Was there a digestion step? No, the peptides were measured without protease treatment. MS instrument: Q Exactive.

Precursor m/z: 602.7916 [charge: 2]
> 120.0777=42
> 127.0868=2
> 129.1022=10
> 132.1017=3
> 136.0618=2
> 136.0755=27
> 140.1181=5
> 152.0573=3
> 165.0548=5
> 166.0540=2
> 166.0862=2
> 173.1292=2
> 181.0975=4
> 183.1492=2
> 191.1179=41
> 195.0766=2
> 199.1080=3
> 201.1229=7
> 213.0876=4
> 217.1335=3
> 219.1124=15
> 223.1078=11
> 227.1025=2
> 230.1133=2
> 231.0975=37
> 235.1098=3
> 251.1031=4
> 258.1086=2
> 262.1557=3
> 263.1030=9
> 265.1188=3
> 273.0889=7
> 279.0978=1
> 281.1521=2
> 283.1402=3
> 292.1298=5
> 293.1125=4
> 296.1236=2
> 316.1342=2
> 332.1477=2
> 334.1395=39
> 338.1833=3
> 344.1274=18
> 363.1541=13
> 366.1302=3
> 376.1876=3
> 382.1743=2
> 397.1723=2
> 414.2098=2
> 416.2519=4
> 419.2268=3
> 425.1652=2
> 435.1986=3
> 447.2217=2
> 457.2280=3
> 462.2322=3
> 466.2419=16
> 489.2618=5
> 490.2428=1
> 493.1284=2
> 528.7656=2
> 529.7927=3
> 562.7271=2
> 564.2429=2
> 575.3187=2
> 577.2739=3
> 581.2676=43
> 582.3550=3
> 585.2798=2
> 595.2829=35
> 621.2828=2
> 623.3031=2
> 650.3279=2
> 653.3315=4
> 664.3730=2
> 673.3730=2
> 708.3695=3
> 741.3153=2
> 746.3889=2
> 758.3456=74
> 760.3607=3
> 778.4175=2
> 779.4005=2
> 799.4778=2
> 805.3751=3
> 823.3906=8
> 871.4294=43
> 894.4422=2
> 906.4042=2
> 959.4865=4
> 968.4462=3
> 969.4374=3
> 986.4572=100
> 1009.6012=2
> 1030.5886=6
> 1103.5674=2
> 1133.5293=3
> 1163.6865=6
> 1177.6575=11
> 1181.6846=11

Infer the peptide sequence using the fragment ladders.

The neutral mass calculated from the precursor m/z 602.7916 and charge 2+ is 1203.569 Da.

The y series goes from the C-terminus, and its starting value is water plus a proton (19.018):
y2 338.1833: +319.1655 = a gap (could be R + Y, in either order)
y3 466.2419: +128.0586 = Q
y4 595.2829: +129.0410 = E
y5 758.3456: +163.0627 = Y
y6 871.4294: +113.0838 = L/I
y7 986.4572: +115.0278 = D
y8 1133.5293: +147.0721 = F
End of the y ladder to MH+: 71.05 = A

Reading from the N-terminal end, the b series starts at a proton (1.007):
b2 219.1124: +218.1051 = a gap (could be A + F, in either order)
b3 334.1395: +115.0271 = D
b4 447.2217: +113.0822 = L/I

Combined: AFDLYEQ<gap 319.1655>. These steps give only the mass of each gap. L is written for L/I.

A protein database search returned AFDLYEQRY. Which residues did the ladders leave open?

319.1655: RY, 319.164 by calculation
Whole peptide: calculated 1203.556 Da, measured 1203.569.

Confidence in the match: 0.99
Peaks accounted for: y2 at 338.1833, y3 at 466.2419, y4 at 595.2829, y5 at 758.3456, y6 at 871.4294, y7 at 986.4572, y8 at 1133.5293, b2 at 219.1124, b3 at 334.1395, b4 at 447.2217, y4-H2O at 577.2739, y5-NH3 at 741.3153, y7-H2O at 968.4462, y7-NH3 at 969.4374, a2 at 191.1179, a4 at 419.2268, int EQ-CO at 230.1133, int FD-CO at 235.1098, int EQ at 258.1086, int FD at 263.1030, int YE-CO at 265.1188, int YE at 293.1125, int FDL at 376.1876, int EQR at 414.2098, imm. Y at 136.0755